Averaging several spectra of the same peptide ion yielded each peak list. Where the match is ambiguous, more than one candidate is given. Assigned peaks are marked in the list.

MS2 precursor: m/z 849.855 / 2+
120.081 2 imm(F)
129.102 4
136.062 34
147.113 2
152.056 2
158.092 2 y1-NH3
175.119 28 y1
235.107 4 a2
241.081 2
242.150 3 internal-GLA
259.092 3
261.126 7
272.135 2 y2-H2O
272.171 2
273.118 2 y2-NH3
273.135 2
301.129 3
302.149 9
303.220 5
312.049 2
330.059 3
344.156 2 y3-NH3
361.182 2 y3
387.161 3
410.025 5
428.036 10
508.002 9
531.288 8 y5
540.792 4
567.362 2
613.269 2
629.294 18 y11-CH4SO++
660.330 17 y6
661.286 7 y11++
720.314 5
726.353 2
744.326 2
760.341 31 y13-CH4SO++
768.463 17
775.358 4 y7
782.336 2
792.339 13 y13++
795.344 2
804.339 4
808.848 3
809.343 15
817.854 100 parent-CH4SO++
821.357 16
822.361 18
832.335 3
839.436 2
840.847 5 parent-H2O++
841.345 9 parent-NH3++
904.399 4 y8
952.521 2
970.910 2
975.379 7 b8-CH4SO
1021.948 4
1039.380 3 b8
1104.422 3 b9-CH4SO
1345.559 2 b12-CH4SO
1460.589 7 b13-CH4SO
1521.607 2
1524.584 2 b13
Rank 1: N(+0.98)FDNM(+15.99)REDEGLADR 99%
Mods: deamidation on N1 and oxidation on M5
Chemical formula: C67H103N21O29S
Calculated mass: 1697.6951 Da
Source protein: Alkyl hydroperoxide reductase C (ahpC, P0AE08)
Taxon: Escherichia coli
Stretches of unproven order: F2-D3, N4-R6, G10-L11, A12-D13

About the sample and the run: Taxon: Escherichia coli. Tandem mass spectra were obtained by HCD.